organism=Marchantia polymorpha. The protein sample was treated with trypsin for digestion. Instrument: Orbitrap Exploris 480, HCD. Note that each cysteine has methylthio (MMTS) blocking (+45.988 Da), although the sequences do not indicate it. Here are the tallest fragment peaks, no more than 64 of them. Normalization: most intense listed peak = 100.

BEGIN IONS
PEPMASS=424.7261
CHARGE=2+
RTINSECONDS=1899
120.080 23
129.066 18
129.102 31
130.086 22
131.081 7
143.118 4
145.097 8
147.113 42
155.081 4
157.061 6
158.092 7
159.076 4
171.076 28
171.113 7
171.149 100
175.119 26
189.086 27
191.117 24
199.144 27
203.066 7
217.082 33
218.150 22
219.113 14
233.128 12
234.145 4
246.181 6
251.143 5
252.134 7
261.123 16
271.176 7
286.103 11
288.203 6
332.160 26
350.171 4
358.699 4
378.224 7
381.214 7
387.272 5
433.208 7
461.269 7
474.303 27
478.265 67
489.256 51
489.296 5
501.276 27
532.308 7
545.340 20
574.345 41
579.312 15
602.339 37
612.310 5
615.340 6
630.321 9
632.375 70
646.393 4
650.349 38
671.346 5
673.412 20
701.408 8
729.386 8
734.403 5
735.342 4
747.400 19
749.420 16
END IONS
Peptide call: TDSASVLR
Est. probability: 99%
Elemental formula: C34H61N11O14 | Precursor mass error: -2.7 ppm | Backbone bonds with an ion: 7 of 7 | Observed mass: 847.438 Da | Cleavage: one end was not made by the enzyme | Stretches of unproven order: none
Explained peaks: y1 (175.12), y2 (288.20), y3 (387.27), y4 (474.30), y5 (545.34), y6 (632.38), y7 (747.40), b2 (217.08), y1-NH3 (158.09), y2-NH3 (271.18), y7-H2O (729.39), b3-H2O (286.10), a2 (189.09)